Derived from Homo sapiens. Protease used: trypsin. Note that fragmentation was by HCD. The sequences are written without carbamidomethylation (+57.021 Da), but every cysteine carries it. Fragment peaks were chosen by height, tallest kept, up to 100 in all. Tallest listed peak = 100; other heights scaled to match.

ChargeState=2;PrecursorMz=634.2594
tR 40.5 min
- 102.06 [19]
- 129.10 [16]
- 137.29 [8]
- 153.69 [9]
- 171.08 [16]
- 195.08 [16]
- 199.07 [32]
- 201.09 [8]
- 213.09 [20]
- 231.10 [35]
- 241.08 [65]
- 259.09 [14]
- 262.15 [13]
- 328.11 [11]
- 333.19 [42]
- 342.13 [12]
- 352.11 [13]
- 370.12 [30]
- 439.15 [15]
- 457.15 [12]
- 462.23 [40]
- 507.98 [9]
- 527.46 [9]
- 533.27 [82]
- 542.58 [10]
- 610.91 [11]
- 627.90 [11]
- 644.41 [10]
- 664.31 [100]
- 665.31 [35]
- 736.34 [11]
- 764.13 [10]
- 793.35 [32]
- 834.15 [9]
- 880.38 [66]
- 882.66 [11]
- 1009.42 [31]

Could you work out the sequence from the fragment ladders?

For the precursor at m/z 634.2594 in charge state 2+, the neutral mass is 1266.504 Da.

Series: y; read from: C-terminus; start: water plus a proton (19.018):
y2 262.15: +243.13 = a gap that may be D + K, or R + S (this step gives no order)
y3 333.19: +71.04 = A
y4 462.23: +129.04 = E
y5 533.27: +71.04 = A
y6 664.31: +131.04 = M
y7 793.35: +129.04 = E
y8 880.38: +87.03 = S
y9 1009.42: +129.04 = E
The gap from the last y ion to the whole peptide (MH+) is 258.09, which corresponds to a mass that would fit E + E

The steps fix [258.09 Da]ESEMAEA[243.13 Da], where a mass stands for residues that they leave open.

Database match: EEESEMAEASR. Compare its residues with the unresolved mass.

The gap of 258.09 is EE, calculated 258.085.
The gap of 243.13 is SR, calculated 243.133.
Its calculated mass is 1266.503 Da, and the precursor gives 1266.504.

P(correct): 99%
Assigned peaks:
ion	m/z
a1	102.06
AE internal	201.09
a2	231.10
b2-H2O	241.08
b2	259.09
y2	262.15
y3	333.19
b3-H2O	370.12
b4-H2O	457.15
y4	462.23
y5	533.27
y6	664.31
y7	793.35
y8	880.38
y9	1009.42